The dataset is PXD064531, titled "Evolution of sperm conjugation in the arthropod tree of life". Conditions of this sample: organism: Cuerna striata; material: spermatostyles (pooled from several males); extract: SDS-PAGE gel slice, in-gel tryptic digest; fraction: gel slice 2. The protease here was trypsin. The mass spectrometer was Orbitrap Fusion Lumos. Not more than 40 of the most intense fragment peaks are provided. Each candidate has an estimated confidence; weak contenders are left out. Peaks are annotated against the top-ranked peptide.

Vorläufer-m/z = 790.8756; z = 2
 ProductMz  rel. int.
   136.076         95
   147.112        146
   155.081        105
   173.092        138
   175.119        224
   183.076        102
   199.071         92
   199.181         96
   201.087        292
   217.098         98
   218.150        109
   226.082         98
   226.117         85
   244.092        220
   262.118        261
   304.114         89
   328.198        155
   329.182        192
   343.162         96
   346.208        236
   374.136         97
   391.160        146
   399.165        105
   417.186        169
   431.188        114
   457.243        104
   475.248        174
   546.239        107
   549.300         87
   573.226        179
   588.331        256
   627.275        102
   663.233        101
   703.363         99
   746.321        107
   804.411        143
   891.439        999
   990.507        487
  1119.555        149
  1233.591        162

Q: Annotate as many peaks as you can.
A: {"147.112": "y1 +K", "218.150": "y2 +A", "346.208": "y3 +Q", "475.248": "y4 +E", "588.331": "y5 +L", "703.363": "y6 +D", "804.411": "y7 +T", "891.439": "y8 +S", "990.507": "y9 +V", "1119.555": "y10 +E", "1233.591": "y11 +N", "201.087": "b2 +EA", "328.198": "y3-H2O", "329.182": "y3-NH3", "457.243": "y4-H2O", "183.076": "b2-H2O", "573.226": "b5-H2O", "173.092": "a2", "226.082": "internal NE-H2O", "244.092": "internal NE", "262.118": "internal FN", "304.114": "internal STD", "343.162": "internal NEV", "391.160": "internal FNE"}

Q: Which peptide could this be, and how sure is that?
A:
1) EAFNEVSTDLEQAK, confident

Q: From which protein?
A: Proline dehydrogenase (g.11201, A0A1B6GEX6, Cuerna arida), residues 429 to 442.